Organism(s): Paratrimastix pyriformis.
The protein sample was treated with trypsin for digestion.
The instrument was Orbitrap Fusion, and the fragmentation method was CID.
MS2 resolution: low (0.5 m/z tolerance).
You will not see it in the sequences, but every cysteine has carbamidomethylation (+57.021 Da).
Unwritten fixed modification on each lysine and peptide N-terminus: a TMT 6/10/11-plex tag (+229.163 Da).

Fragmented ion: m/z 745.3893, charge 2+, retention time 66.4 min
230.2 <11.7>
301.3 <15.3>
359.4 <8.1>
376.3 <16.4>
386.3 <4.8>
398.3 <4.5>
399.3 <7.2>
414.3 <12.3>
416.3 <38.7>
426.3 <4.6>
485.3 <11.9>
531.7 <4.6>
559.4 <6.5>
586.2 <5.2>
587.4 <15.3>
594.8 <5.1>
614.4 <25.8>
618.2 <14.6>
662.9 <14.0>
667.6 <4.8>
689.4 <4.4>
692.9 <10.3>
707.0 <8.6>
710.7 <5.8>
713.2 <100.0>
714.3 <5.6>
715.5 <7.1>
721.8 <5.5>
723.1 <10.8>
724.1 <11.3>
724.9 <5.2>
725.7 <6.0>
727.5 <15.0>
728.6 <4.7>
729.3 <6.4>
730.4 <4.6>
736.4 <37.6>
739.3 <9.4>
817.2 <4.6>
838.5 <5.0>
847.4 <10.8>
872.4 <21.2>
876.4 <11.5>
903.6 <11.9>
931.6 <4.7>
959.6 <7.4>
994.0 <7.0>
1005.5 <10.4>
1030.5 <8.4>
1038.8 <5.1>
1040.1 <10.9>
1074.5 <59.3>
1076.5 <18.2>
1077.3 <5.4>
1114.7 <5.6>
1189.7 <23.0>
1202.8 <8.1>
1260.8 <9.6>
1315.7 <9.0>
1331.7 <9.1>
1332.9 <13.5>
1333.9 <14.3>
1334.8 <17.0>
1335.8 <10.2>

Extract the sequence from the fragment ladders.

Taking the precursor at m/z 745.3893 with its charge of 2+, we get a neutral mass of 1488.764 Da.

Beginning at water plus a proton (19.018), read the y ions from the C-terminus:
y? 416.3: +397.3 = an open gap
y? 618.2: +201.9 = a gap, perhaps A + M, or D + S, or T + T
y? 876.4: +258.2 = a mass that would fit E + E
y? 1005.5: +129.1 = E
y? 1076.5: +71.0 = A
y? 1189.7: +113.2 = L/I
Last y ion to MH+: 300.1 = A with the terminal +229.16

b series, read from the N-terminus, beginning at a proton (1.007):
b1 301.3: +300.3 = A with the terminal +229.16
b2 414.3: +113.0 = L/I
b3 485.3: +71.0 = A
b4 614.4: +129.1 = E
b6 872.4: +258.0 = a mass that would fit E + E
b7 959.6: +87.2 = S
b8 1074.5: +114.9 = D
b10 1315.7: +241.2 = a gap, perhaps L/I + Q
Subtract the last b ion from the whole peptide (MH+, less water): 156.1 = R

So far the sequence reads ALAE[258.0 Da]SD[241.2 Da]R, with masses in place of the unread parts. I and L are not distinguished.

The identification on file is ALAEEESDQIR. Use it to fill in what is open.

258.0 = EE (calculated 258.085)
241.2 = QI (calculated 241.143)
Total: 1488.762 Da calculated, 1488.764 Da from the precursor.

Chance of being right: 0.99
Matched peaks:
416.3,y3
618.2,y5
876.4,y7
1005.5,y8
1076.5,y9
1189.7,y10
301.3,b1
414.3,b2
485.3,b3
614.4,b4
872.4,b6
959.6,b7
1074.5,b8
1315.7,b10
398.3,y3-H2O
399.3,y3-NH3
729.3,y6-H2O
386.3,a2
715.5,a5
931.6,a7
736.4,precursor-H2O^2+
1077.3,y9 M+1